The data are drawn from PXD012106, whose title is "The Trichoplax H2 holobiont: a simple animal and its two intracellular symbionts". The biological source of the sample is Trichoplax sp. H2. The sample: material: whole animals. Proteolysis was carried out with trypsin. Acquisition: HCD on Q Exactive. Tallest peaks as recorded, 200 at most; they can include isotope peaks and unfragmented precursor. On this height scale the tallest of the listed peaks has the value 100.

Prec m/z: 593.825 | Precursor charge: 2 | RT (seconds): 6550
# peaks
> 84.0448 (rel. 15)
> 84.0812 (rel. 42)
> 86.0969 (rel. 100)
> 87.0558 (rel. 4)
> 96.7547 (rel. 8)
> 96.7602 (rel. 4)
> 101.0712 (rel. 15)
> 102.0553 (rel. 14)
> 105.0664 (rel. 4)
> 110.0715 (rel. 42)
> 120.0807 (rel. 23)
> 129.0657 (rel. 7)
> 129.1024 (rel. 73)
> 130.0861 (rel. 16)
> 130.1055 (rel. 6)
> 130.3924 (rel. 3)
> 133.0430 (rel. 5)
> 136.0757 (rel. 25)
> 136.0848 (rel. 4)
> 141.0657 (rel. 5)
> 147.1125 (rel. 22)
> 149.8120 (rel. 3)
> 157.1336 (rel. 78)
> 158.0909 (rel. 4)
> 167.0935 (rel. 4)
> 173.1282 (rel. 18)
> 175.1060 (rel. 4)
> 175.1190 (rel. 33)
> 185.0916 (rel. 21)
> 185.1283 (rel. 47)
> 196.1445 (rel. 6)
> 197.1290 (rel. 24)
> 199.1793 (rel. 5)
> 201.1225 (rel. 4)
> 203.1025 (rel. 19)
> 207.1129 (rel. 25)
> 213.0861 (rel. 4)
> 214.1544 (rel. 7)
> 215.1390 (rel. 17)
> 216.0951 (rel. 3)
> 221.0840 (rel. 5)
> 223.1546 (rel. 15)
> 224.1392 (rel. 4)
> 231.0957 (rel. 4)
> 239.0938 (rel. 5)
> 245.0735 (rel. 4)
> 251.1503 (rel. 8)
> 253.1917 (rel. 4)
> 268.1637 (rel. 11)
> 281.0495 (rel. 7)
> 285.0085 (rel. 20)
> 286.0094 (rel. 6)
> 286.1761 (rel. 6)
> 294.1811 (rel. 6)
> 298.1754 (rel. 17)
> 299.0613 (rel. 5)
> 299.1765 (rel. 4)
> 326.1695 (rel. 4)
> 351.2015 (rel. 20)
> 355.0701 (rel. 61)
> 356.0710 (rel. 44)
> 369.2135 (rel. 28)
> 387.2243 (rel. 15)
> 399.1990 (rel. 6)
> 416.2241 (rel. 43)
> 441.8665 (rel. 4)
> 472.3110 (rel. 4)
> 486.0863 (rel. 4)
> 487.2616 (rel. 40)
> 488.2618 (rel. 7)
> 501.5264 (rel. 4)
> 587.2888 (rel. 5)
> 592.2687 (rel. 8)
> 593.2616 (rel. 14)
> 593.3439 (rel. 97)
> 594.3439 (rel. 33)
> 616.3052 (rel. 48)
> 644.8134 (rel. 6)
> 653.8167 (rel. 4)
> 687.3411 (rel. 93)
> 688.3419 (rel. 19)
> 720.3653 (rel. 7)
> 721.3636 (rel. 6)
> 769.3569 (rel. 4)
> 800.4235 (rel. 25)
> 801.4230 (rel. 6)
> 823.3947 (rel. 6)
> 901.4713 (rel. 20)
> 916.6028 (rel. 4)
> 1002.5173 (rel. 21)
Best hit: AITTLAEAPSGR
Chance of being right: 99%
Formula: C50H87N15O18
Precursor neutral mass: 1185.635 Da
Residues whose order the peaks leave open: A1-I2, P9-G11
Labelled peaks: 86.0969 (Imm-L/I) | 687.3411 (y7) | 157.1336 (a2) | 616.3052 (y6) | 185.1283 (b2) | 416.2241 (y4) | 487.2616 (y5) | 175.1190 (y1) | 369.2135 (b4-H2O) | 800.4235 (y8) | 197.1290 (int(IT-H2O)) | 1002.5173 (y10) | 185.0916 (int(PS)) | 901.4713 (y9) | 203.1025 (int(TT)) | 688.3419 (y7 iso1) | 215.1390 (int(IT)) | 84.0448 (Imm-E-H2O) | 387.2243 (b4) | 102.0553 (Imm-E) | 268.1637 (b3-H2O) | 488.2618 (y5 iso1) | 399.1990 (y4-NH3) | 801.4230 (y8 iso1) | 286.1761 (b3) | 158.0909 (y1-NH3) | 175.1060 (int(TT-CO))